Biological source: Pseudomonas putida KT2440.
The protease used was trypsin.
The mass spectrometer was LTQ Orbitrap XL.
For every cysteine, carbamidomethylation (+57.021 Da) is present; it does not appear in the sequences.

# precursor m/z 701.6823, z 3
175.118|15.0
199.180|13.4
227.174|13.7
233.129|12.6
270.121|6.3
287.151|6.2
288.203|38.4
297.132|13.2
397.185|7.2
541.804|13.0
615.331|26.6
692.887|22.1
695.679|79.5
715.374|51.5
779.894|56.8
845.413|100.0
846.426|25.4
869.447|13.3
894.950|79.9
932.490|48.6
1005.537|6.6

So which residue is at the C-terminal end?
Arginine, written R.

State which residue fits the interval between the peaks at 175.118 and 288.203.
gap=113.085; residue=leucine or isoleucine (L/I); residue mass=113.084

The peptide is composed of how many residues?
Peptide length = 17 residues.

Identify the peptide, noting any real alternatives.
QWVMEAEFPPRLDSEIR 0.99

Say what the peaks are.
175.118 y1; 288.203 y2; 541.804 y9(2+); 615.331 y10(2+); 715.374 y12(2+); 779.894 y13(2+); 845.413 y14(2+); 894.950 y15(2+); 297.132 b2-18; 397.185 b3-17; 287.151 a2; 695.679 parent-18(3+)